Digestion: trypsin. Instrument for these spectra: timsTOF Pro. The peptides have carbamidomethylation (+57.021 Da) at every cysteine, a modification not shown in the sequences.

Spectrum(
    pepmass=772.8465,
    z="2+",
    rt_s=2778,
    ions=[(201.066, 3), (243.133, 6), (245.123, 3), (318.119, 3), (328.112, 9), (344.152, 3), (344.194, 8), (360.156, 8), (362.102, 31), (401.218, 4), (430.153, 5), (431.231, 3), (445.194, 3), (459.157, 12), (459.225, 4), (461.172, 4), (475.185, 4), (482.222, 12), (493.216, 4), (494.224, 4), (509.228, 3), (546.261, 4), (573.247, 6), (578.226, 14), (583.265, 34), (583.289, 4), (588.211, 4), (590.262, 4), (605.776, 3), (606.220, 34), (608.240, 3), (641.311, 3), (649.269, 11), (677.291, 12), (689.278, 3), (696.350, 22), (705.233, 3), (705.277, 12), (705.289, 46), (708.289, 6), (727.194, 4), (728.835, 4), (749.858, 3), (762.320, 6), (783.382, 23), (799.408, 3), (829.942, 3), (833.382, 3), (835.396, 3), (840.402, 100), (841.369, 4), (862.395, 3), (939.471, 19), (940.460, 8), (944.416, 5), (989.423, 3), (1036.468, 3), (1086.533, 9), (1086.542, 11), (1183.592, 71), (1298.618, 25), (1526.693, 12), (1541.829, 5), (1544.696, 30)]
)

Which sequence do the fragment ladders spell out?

Precursor m/z 772.8465, charge 2+, neutral mass 1543.678 Da.

Reading the y ions from the C-terminus, with water plus a proton (19.018) as the start:
y? 482.222: +463.204 = an unresolved gap
y? 583.265: +101.043 = T
y? 696.350: +113.085 = L/I
y? 783.382: +87.032 = S
y? 840.402: +57.020 = G
y? 939.471: +99.069 = V
y? 1086.542: +147.071 = F
y? 1183.592: +97.050 = P
y? 1298.618: +115.026 = D
What is left from the last y ion to MH+: 246.07 = maybe D + M; order not shown

b series, N-terminal residue first, counted from a proton (1.007):
b? 362.102: +361.095 = an unresolved gap
b? 459.157: +97.055 = P
b? 606.220: +147.063 = F
b? 705.289: +99.069 = V
b? 762.320: +57.031 = G

These steps get as far as [246.07]DPFVGSLT[463.204], leaving the gaps open. Mass does not tell L from I, so L stands for either.

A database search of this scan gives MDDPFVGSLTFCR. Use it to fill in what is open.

246.07: MD, 246.067 by calculation
463.204: FC(cam)R, 463.200 by calculation
The whole peptide comes to 1543.680 Da, against 1543.678 measured.

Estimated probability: 99%
Peak identities:
mz,ion
318.119,y2-NH3
328.112,int. DDP
344.194,int. PFV
360.156,int. DPF
362.102,b3
401.218,int. PFVG
459.157,b4
459.225,int. DPFV
475.185,int. DDPF
482.222,y3
578.226,a5
583.265,y4
583.289,y10-H2O^2+
588.211,b5-H2O
606.220,b5
696.350,y5
705.289,b6
762.320,b7
783.382,y6
840.402,y7
939.471,y8
944.416,b9-H2O
1086.542,y9
1183.592,y10
1298.618,y11
1544.696,p